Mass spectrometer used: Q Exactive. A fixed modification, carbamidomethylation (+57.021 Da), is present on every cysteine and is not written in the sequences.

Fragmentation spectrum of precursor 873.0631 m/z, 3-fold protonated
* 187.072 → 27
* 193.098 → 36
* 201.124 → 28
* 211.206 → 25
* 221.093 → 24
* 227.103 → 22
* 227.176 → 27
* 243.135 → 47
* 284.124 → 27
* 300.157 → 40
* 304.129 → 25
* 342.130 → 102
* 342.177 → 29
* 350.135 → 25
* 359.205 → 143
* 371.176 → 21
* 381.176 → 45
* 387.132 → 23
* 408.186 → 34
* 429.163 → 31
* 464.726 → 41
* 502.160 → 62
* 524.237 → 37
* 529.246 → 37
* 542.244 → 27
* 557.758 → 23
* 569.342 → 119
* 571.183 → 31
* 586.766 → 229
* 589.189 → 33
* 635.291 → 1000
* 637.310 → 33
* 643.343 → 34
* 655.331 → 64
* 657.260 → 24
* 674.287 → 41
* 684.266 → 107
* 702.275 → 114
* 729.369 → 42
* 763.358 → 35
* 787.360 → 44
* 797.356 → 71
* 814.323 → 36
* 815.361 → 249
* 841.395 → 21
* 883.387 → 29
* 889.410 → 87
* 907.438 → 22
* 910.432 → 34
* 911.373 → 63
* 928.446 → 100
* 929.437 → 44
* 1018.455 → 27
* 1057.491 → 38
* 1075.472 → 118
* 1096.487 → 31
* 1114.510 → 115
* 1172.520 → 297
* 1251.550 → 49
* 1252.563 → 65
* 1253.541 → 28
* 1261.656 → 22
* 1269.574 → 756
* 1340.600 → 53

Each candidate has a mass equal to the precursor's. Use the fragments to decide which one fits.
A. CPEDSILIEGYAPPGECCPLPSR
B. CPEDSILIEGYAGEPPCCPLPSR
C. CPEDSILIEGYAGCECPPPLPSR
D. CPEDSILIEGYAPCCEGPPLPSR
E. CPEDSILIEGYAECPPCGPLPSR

A

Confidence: almost certain
Fragment annotation:
* 187.072 = internal-EG
* 193.098 = internal-GY-CO
* 201.124 = internal-SI
* 221.093 = internal-GY
* 227.103 = internal-PE
* 227.176 = internal-IL
* 243.135 = internal-IE
* 284.124 = internal-PGE
* 300.157 = internal-IEG
* 342.130 = internal-PED
* 342.177 = y3-NH3
* 350.135 = internal-EGY
* 359.205 = y3
* 371.176 = internal-CPL
* 381.176 = internal-PPGE
* 387.132 = b3
* 429.163 = internal-PEDS
* 502.160 = b4
* 542.244 = internal-PEDSI
* 569.342 = y5
* 571.183 = b5-H2O
* 586.766 = y10^2
* 589.189 = b5
* 635.291 = y11^2
* 655.331 = internal-PEDSIL
* 674.287 = a6
* 684.266 = b6-H2O
* 702.275 = b6
* 729.369 = y6
* 787.360 = a7
* 797.356 = b7-H2O
* 815.361 = b7
* 889.410 = y7
* 910.432 = b8-H2O
* 928.446 = b8
* 929.437 = b8 iso1
* 1018.455 = y8
* 1057.491 = b9
* 1075.472 = y9
* 1096.487 = b10-H2O
* 1114.510 = b10
* 1172.520 = y10
* 1251.550 = y11-H2O
* 1252.563 = y11-NH3
* 1269.574 = y11
* 1340.600 = y12